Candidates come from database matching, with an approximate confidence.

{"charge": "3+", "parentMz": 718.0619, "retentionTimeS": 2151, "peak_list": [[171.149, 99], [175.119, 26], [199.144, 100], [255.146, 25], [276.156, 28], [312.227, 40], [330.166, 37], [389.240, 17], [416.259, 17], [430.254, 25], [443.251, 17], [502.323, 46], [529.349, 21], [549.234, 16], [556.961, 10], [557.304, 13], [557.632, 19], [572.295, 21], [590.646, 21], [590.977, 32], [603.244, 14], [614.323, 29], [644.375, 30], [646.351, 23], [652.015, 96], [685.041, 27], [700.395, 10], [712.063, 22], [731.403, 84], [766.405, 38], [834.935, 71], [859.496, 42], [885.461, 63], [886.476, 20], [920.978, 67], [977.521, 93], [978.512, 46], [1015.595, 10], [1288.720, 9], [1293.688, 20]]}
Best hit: VVLATHNETATGVKSDIAAVR [99%]
Modified residues: none
Formula: C92H158N28O31
Calculated mass: 2151.1648 Da
Mass error: -0.4 ppm
Matched intensity: 71%
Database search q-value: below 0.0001
Source protein: L-aspartate--glyoxylate aminotransferase (bhcA, A1B8Z3)
Taxon: Paracoccus denitrificans
Precursor neutral mass: 2151.164 Da
Residues the ladder does not order: N7-E8, T9-T11, G12-V13, A18-V20
Annotated peaks: {"a2": 171.149, "y1": 175.119, "b2": 199.144, "b3": 312.227, "y4": 416.259, "y8(2+)": 430.254, "y5": 529.349, "y18(3+)": 614.323, "y6": 644.375, "y19(3+)": 652.015, "y20(3+)": 685.041, "parent-H2O(3+)": 712.063, "y7": 731.403, "y15(2+)": 766.405, "y16(2+)": 834.935, "y8": 859.496, "y17(2+)": 885.461, "y18(2+)": 920.978, "y19(2+)": 977.521, "y10": 1015.595, "y13": 1288.720, "b13": 1293.688}

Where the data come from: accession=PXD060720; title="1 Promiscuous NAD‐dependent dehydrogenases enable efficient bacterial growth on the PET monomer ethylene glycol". Taxonomy: Paracoccus denitrificans SD1. Recorded for this sample: material: cells. Peptides were generated by digestion with trypsin. The instrument was Orbitrap Exploris 480, and the fragmentation method was HCD.